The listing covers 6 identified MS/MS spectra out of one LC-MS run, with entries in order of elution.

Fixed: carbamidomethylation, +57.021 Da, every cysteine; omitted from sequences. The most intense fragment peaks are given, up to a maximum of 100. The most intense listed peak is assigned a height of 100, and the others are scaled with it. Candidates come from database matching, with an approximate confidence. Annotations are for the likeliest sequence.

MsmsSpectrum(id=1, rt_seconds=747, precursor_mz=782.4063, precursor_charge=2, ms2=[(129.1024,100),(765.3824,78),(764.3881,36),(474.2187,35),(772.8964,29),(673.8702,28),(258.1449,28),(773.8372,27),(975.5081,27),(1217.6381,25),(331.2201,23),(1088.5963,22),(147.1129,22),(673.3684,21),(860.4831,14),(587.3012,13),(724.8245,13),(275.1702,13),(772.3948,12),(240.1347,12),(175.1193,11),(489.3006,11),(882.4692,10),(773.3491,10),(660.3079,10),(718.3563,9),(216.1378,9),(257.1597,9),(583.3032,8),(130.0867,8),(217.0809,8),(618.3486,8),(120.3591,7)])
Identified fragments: {"y1": 147.1129, "y2": 275.1702, "y4": 489.3006, "y5": 618.3486, "y7": 860.4831, "y8": 975.5081, "y9": 1088.5963, "y10": 1217.6381, "y11(2+)": 673.3684, "b2": 217.0809, "b4": 474.2187, "b5": 587.3012, "y1-18": 129.1024, "y1-17": 130.0867, "y2-18": 257.1597, "y2-17": 258.1449, "prec-18(2+)": 772.3948, "prec-17(2+)": 772.8964, "y11(2+) isotope": 673.8702}
Hits:
#1 SEKEIDNKETIQK as its M+2 isotope (99%)
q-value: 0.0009; Order not shown by the fragments: S1-E2, N7-K8, T10-I11

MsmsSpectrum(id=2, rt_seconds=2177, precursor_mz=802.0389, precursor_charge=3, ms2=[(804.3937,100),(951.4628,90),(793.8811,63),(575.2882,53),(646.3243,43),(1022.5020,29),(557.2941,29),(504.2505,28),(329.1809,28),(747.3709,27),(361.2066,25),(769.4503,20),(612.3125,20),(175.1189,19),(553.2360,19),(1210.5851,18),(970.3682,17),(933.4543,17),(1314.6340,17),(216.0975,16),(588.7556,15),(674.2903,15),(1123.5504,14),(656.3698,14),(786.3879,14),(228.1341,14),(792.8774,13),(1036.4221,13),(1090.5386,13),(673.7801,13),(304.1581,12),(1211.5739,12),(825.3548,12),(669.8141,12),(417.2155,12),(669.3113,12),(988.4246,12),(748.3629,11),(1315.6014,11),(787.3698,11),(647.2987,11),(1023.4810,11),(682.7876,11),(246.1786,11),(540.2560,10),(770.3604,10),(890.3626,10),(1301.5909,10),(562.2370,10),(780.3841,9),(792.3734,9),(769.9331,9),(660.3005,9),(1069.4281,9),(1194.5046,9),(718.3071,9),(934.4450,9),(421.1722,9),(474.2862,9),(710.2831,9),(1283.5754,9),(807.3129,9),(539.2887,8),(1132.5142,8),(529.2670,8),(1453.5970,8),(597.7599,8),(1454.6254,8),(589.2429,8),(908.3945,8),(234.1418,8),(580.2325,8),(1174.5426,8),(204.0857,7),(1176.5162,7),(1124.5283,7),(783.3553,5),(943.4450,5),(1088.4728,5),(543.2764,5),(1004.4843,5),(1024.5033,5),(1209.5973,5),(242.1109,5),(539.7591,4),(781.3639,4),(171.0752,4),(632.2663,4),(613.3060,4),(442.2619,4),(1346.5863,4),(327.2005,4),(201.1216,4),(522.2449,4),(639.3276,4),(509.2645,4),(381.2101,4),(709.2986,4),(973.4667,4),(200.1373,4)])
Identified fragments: {"y1": 175.1189, "y3": 417.2155, "y4": 504.2505, "y5": 575.2882, "y6": 646.3243, "y7": 747.3709, "y8": 804.3937, "y9": 951.4628, "y10": 1022.5020, "y11": 1123.5504, "y12": 1210.5851, "b6": 529.2670, "b7": 710.2831, "b9": 908.3945, "b11(2+)": 562.2370, "b12": 1194.5046, "b12(2+)": 597.7599, "y8-18": 786.3879, "y8-17": 787.3698, "y9-18": 933.4543, "y9-17": 934.4450, "y10-18": 1004.4843, "b7-98": 612.3125, "b9-18": 890.3626, "b11-18(2+)": 553.2360, "b12-18": 1176.5162, "b12-18(2+)": 588.7556, "b12-17(2+)": 589.2429, "b13-18(2+)": 632.2663, "b14-18(2+)": 682.7876, "b15-18(2+)": 718.3071, "b17-98(2+)": 780.3841, "int. QS": 216.0975}
Hits:
#1 KGSAANT(ph)PTQSASTAFGTAASNQR (90%)
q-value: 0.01; Order not shown by the fragments: K1-N6, P8-T9, Q10-S11, N22-Q23

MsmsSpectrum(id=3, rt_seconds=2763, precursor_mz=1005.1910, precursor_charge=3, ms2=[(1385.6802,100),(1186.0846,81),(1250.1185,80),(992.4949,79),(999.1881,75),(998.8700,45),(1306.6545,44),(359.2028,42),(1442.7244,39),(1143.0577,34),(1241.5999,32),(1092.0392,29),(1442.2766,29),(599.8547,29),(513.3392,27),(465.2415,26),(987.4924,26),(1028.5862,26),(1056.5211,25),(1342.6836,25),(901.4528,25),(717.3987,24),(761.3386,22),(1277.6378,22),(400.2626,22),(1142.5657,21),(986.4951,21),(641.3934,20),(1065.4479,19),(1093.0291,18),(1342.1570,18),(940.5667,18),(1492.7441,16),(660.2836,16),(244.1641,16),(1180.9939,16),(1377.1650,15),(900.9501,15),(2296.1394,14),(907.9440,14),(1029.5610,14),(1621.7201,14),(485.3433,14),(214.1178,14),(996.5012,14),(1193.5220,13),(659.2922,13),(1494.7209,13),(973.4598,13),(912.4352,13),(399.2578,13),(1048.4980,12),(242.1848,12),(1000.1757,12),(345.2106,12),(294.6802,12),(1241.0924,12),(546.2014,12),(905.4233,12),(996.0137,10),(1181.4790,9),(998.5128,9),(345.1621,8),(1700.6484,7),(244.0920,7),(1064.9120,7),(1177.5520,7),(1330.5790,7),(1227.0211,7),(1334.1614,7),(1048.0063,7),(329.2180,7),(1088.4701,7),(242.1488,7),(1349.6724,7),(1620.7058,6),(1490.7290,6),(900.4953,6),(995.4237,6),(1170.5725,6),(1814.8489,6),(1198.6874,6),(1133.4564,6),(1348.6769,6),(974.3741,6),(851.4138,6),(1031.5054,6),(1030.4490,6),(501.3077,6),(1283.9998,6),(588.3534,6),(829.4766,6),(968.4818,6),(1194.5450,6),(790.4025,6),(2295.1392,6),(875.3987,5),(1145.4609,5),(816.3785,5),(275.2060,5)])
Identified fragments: {"y5": 588.3534, "y5(2+)": 294.6802, "y6": 717.3987, "y6(2+)": 359.2028, "y8(2+)": 465.2415, "y16(2+)": 851.4138, "y19(2+)": 992.4949, "y20(2+)": 1056.5211, "y21(2+)": 1092.0392, "y22(2+)": 1142.5657, "y23(2+)": 1186.0846, "y24(2+)": 1250.1185, "y25(2+)": 1306.6545, "y26(2+)": 1342.1570, "y27(2+)": 1385.6802, "b2": 242.1848, "b3": 329.2180, "b4": 400.2626, "b5": 513.3392, "b6": 641.3934, "b8": 829.4766, "b10": 1028.5862, "b23": 2295.1392, "b25(2+)": 1241.0924, "y8-17": 912.4352, "y20-17(2+)": 1048.0063, "y23-17(2+)": 1177.5520, "y24-17(2+)": 1241.5999, "y27-17(2+)": 1377.1650, "a5": 485.3433, "prec-18(3+)": 998.5128, "int. LQ": 242.1488, "y22(2+) isotope": 1143.0577, "b23 isotope": 2296.1394}
Hits:
#1 KISALQSTAQPANNLSNGSSIPDEGSLRR as its M+2 isotope (98%)
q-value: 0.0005; Source protein: Uncharacterized protein (100118140, A0A7M7G485); Order not shown by the fragments: K1-I2, P11-N13, N14-I21, P22-D23, S26-R29

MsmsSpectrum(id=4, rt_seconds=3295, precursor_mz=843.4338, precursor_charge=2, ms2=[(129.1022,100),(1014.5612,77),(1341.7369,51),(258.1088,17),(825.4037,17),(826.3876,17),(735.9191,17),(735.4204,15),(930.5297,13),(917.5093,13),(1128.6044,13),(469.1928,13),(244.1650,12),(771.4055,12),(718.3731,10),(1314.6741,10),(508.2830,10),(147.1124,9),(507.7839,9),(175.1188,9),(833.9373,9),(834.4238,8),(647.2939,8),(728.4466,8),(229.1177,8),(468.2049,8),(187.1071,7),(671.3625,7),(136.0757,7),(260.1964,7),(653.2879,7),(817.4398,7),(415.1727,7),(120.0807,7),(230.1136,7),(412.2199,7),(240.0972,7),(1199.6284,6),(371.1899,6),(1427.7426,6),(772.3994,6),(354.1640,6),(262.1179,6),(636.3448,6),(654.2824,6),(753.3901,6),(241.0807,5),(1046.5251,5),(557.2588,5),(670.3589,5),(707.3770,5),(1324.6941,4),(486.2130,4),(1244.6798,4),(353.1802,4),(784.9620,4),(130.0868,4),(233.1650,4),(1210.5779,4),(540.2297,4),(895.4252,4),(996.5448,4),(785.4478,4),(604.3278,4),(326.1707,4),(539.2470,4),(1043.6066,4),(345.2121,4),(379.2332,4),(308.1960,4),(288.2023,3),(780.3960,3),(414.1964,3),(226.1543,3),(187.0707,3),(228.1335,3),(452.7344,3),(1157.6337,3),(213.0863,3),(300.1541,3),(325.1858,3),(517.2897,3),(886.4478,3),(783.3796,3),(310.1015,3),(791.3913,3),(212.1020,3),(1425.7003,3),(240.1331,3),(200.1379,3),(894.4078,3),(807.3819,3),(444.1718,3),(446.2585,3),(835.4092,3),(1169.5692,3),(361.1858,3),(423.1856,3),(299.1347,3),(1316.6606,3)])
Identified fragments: {"y1": 147.1124, "y2": 244.1650, "y3": 345.2121, "y4": 508.2830, "y6": 636.3448, "y7": 707.3770, "y9": 917.5093, "y10": 1014.5612, "y10(2+)": 507.7839, "y11": 1128.6044, "y12": 1199.6284, "y13": 1314.6741, "y14": 1427.7426, "b2": 258.1088, "b3": 371.1899, "b4": 486.2130, "b5": 557.2588, "y1-18": 129.1022, "y1-17": 130.0868, "y2-18": 226.1543, "y10-18": 996.5448, "b2-18": 240.0972, "b2-17": 241.0807, "b3-18": 353.1802, "b3-17": 354.1640, "b4-18": 468.2049, "b4-17": 469.1928, "b5-18": 539.2470, "b5-17": 540.2297, "b6-18": 653.2879, "b6-17": 654.2824, "a2": 230.1136, "prec-18(2+)": 833.9373, "prec-17(2+)": 834.4238, "int. IDA": 300.1541, "int. PPL": 308.1960, "int. PPLA": 379.2332, "int. IDAN": 414.1964, "imm. Y": 136.0757}
Hits:
#1 QEIDANPPLAGAYTPK as its M+1 isotope (99%)
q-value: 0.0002; Order not shown by the fragments: Q1-E2, P8-L9, G11-A12

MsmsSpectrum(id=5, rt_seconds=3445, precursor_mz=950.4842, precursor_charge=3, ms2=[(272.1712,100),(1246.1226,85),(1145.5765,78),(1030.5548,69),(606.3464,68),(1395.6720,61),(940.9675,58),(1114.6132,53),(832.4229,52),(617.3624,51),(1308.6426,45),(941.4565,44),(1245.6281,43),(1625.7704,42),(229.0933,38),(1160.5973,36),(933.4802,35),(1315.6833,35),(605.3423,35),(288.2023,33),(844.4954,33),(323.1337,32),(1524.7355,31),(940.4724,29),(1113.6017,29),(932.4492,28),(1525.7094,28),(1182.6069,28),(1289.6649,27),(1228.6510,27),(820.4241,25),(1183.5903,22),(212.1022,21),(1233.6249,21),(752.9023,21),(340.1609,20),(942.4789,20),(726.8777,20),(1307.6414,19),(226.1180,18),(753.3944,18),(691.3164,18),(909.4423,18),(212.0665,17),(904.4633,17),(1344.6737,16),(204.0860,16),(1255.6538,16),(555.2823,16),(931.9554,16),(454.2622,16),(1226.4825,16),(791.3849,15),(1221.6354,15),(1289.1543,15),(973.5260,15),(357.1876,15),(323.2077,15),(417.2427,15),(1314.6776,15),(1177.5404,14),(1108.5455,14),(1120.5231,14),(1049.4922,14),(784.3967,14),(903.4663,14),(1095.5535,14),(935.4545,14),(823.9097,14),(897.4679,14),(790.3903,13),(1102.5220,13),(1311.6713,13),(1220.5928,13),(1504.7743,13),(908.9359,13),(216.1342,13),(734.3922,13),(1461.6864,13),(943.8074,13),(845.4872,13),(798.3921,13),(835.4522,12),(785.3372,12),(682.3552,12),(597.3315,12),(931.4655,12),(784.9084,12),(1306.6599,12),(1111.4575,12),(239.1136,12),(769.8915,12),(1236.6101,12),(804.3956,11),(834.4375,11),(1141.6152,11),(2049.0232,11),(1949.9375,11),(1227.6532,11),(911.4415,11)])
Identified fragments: {"y2": 288.2023, "y3": 417.2427, "y5": 617.3624, "y7": 844.4954, "y8": 973.5260, "y9": 1030.5548, "y10": 1145.5765, "y11": 1308.6426, "y12": 1395.6720, "y13": 1524.7355, "y14": 1625.7704, "y17": 1949.9375, "y22(2+)": 1245.6281, "b2": 229.0933, "b3": 357.1876, "b6": 682.3552, "b8": 897.4679, "b11": 1221.6354, "b14(2+)": 769.8915, "b16(2+)": 908.9359, "y14-18(2+)": 804.3956, "y22-18(2+)": 1236.6101, "b2-17": 212.0665, "b3-17": 340.1609, "prec-17(3+)": 943.8074, "int. KPLD": 454.2622, "b16(2+) isotope": 909.4423, "y22(2+) isotope": 1246.1226}
Hits:
#1 NNKPLDKSPNITESYDGENISLEIR as its M+3 isotope (98%)
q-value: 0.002; Order not shown by the fragments: P4-D6, K7-S8, P9-I11, N19-I20, S21-L22, I24-R25

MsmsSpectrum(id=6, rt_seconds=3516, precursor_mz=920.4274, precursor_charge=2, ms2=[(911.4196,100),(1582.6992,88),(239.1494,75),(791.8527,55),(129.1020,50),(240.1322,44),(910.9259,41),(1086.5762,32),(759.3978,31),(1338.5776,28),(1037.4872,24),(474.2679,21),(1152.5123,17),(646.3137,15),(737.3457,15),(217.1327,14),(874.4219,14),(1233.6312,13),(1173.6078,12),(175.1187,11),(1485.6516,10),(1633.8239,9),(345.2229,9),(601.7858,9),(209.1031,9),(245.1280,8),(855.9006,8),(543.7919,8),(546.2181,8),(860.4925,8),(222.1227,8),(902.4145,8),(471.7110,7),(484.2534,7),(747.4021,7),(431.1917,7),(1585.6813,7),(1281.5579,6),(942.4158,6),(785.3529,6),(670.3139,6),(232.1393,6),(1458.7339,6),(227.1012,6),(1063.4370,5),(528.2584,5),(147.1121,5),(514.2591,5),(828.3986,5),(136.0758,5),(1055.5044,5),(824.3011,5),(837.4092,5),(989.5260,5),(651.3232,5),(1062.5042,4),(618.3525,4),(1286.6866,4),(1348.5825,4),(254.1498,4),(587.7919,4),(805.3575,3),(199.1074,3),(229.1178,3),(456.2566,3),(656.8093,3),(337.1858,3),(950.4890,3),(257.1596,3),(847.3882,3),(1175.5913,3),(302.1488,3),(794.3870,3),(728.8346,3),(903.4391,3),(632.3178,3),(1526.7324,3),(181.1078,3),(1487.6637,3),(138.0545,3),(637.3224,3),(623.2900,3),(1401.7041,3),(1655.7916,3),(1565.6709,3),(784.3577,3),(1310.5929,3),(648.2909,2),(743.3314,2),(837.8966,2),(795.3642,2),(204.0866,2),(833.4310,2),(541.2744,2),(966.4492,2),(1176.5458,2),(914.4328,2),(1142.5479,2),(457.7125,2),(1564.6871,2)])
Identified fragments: {"y1": 175.1187, "y2": 232.1393, "y3": 345.2229, "y4": 474.2679, "y6": 646.3137, "y7": 759.3978, "y8": 874.4219, "y9": 1037.4872, "y10": 1152.5123, "y11": 1281.5579, "y12": 1338.5776, "y13": 1485.6516, "y13(2+)": 743.3314, "y14": 1582.6992, "y14(2+)": 791.8527, "y15(2+)": 855.9006, "b2": 257.1596, "y4-18": 456.2566, "y14-18": 1564.6871, "y14-17": 1565.6709, "y15-17(2+)": 847.3882, "b2-18": 239.1494, "b2-17": 240.1322, "b3-17": 337.1858, "b4-17": 484.2534, "b5-17": 541.2744, "b6-17": 670.3139, "b7-18": 784.3577, "b9-17": 1063.4370, "b14-18(2+)": 795.3642, "prec-18(2+)": 910.9259, "prec-17(2+)": 911.4196, "int. PF-28": 217.1327, "int. DL": 229.1178, "int. PF": 245.1280, "int. PFG": 302.1488, "int. PFGE": 431.1917, "int. PFGED": 546.2181, "imm. Y": 136.0758}
Hits:
#1 QKPFGEDYDLGDELGR as its M+1 isotope (99%)
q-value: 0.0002; Order not shown by the fragments: G11-D12

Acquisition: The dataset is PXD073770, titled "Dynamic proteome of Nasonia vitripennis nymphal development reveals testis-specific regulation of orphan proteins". Taxonomy: Nasonia vitripennis. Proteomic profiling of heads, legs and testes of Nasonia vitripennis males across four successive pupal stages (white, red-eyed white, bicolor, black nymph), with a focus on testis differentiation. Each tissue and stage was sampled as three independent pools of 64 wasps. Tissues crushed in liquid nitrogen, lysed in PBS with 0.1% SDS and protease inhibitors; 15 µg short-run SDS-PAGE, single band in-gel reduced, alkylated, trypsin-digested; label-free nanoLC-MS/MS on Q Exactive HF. Protein digestion was performed with trypsin. Instrument | Q Exactive HF.